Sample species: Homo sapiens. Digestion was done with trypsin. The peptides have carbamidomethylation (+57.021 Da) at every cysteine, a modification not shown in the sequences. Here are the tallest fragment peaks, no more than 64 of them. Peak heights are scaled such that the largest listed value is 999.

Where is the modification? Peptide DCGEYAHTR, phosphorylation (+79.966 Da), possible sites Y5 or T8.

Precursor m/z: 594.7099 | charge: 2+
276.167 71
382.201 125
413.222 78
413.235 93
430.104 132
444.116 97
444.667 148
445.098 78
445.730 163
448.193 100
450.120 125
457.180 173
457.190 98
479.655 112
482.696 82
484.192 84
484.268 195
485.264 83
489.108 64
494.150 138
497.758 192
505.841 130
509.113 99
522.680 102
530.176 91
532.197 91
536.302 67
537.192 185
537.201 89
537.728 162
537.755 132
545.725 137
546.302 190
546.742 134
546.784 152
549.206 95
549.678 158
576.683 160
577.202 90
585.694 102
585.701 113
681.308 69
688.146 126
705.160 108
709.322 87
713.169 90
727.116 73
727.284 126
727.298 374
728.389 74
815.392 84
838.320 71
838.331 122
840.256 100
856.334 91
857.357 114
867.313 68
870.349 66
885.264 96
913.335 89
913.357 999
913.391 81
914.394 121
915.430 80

The modification lies on Y5, hence DCGEY[+79.9663]AHTR. The signal assigned to y3 at 413.222, y4 at 484.268 and b5 at 705.160 is compatible with Y5 and not with T8.

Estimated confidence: secure
Identified fragments: {"913.357": "y7", "727.298": "y5", "484.268": "y4", "457.180": "y7 2+", "545.725": "precursor-H3PO4 2+", "430.104": "internal-GEY[+79.9663]", "585.701": "precursor-H2O 2+", "705.160": "b5", "444.116": "b4-H2O", "856.334": "y6", "537.201": "y8 2+", "413.222": "y3", "276.167": "y2", "838.320": "y6-H2O"}